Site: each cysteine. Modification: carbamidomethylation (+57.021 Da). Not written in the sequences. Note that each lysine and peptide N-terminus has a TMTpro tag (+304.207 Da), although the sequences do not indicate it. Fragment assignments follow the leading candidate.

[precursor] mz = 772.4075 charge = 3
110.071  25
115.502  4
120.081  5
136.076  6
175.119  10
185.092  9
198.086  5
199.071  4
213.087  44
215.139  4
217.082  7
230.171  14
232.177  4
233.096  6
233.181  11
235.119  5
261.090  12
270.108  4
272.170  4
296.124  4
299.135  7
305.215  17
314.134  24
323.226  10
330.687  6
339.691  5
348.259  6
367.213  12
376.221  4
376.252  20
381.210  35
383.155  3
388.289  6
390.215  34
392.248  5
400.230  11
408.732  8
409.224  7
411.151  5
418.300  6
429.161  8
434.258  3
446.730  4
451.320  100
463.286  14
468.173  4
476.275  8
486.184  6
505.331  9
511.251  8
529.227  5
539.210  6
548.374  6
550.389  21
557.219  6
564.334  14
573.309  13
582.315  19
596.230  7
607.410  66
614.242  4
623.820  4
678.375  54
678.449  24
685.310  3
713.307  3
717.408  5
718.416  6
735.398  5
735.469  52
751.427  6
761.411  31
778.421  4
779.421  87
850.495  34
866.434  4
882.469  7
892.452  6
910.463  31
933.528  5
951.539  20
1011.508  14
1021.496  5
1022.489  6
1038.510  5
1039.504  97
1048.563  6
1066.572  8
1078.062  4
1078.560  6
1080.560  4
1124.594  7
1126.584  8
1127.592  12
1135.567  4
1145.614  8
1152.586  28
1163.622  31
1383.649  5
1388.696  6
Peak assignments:
451.320  y1
550.389  y2
607.410  y3
678.449  y4
735.469  y5
850.495  y6
951.539  y7
476.275  y7(2+)
1066.572  y8
1163.622  y9
582.315  y9(2+)
376.252  b1
463.286  b2
564.334  b3
678.375  b4
779.421  b5
910.463  b6
1039.504  b7
1152.586  b8
933.528  y7-H2O
1048.563  y8-H2O
1145.614  y9-H2O
573.309  y9-H2O(2+)
761.411  b5-H2O
892.452  b6-H2O
1021.496  b7-H2O
1135.567  b8-NH3
348.259  a1
751.427  a5
882.469  a6
1011.508  a7
1124.594  a8
185.092  internal PD-CO
199.071  internal DT-H2O
213.087  internal PD
217.082  internal DT
233.096  internal TM
261.090  internal ME
296.124  internal PDT-H2O
314.134  internal PDT
429.161  internal PDTN(+0.98)
486.184  internal PDTN(+0.98)G
557.219  internal PDTN(+0.98)GA
305.215  cleaved tag
Best match: ASTNTMELPDTN(+0.98)GAGVK
Estimated probability: 0.99
Monoisotopic mass: 2314.1972 Da
Cleavages seen: 16 of 16
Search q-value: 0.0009
Species: Homo sapiens
Measured neutral mass: 2314.201 Da
Order not shown by the fragments: none

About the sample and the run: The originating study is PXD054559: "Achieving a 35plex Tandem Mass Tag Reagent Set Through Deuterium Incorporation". Species of origin: Homo sapiens. Digestion enzyme: trypsin. The fragmentation method was HCD.